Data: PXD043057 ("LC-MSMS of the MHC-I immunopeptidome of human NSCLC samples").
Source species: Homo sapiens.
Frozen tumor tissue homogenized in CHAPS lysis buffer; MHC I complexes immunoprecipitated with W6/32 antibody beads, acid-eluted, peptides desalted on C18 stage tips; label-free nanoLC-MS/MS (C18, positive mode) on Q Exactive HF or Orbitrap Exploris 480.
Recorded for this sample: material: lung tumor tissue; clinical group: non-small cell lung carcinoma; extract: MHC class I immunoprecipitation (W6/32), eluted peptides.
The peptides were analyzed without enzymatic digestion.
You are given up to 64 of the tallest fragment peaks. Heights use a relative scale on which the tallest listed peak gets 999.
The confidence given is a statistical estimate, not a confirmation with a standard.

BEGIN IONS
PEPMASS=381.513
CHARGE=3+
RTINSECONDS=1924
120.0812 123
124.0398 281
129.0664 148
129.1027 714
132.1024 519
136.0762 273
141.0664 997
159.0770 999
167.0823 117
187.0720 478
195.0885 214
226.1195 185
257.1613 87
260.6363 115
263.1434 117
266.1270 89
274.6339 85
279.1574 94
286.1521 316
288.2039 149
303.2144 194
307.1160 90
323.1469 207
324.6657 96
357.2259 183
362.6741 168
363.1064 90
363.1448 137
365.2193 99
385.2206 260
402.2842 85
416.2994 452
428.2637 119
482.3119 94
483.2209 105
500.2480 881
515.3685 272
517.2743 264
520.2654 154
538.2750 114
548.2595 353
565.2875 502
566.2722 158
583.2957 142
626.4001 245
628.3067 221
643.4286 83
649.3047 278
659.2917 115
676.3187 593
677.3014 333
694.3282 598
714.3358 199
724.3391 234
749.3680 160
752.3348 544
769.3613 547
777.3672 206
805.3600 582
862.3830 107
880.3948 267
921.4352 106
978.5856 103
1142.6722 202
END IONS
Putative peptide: GEENKGHQML
Confidence: highly likely
Theoretical neutral mass: 1141.5186 Da | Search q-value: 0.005 | Source protein: Calcium homeostasis endoplasmic reticulum protein (CHERP, Q8IWX8) | Measured neutral mass: 1141.517 Da | Stretches of unproven order: G1-E2, E3-H7
Peak annotations:
132.1024 → y1
159.0770 → a2
187.0720 → b2
263.1434 → y2
724.3391 → a7
752.3348 → b7
862.3830 → b8-H2O
880.3948 → b8
Likely also present: REVDQVKRL [z=3] - b2 286.1521, y2 288.2039, b3 385.2206, y3 416.2994, b4 500.2480, y4 515.3685, b5 628.3067, y5 643.4286